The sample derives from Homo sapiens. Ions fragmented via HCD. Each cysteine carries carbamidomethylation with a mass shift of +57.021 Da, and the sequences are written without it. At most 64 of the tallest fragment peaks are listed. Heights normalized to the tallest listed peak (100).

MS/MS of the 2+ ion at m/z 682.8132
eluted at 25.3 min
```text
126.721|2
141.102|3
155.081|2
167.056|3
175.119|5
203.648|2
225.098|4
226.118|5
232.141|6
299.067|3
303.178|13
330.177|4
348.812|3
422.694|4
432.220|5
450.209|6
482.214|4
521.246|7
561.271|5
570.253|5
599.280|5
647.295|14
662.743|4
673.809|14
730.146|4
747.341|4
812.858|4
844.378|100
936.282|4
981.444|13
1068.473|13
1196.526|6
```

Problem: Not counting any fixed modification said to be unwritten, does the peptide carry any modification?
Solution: The answer is no.

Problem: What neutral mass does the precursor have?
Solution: 1363.612 Da, found by subtracting 1.00728 from the m/z and multiplying the difference by 2.

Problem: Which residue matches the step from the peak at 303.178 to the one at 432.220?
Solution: For a gap of 129.042, the match is glutamate (E), with residue mass 129.043.

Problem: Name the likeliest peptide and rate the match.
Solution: APGASHPGEEEGAR (confidence 99%)

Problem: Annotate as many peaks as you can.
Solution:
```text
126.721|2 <n/a>
141.102|3 <a2>
155.081|2 <int(PG)>
167.056|3 <n/a>
175.119|5 <y1>
203.648|2 <n/a>
225.098|4 <int(SH)>
226.118|5 <b3>
232.141|6 <n/a>
299.067|3 <n/a>
303.178|13 <y3>
330.177|4 <n/a>
348.812|3 <n/a>
422.694|4 <y8²⁺>
432.220|5 <y4>
450.209|6 <int(PGASH)>
482.214|4 <y9-H2O²⁺>
521.246|7 <b6>
561.271|5 <n/a>
570.253|5 <y11²⁺>
599.280|5 <n/a>
647.295|14 <y13²⁺>
662.743|4 <n/a>
673.809|14 <parent-H2O²⁺>
730.146|4 <n/a>
747.341|4 <n/a>
812.858|4 <n/a>
844.378|100 <y8>
936.282|4 <n/a>
981.444|13 <y9>
1068.473|13 <y10>
1196.526|6 <y12>
```

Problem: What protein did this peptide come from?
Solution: Rab11 family-interacting protein 5 (RAB11FIP5, Q9BXF6), residues 414 to 427.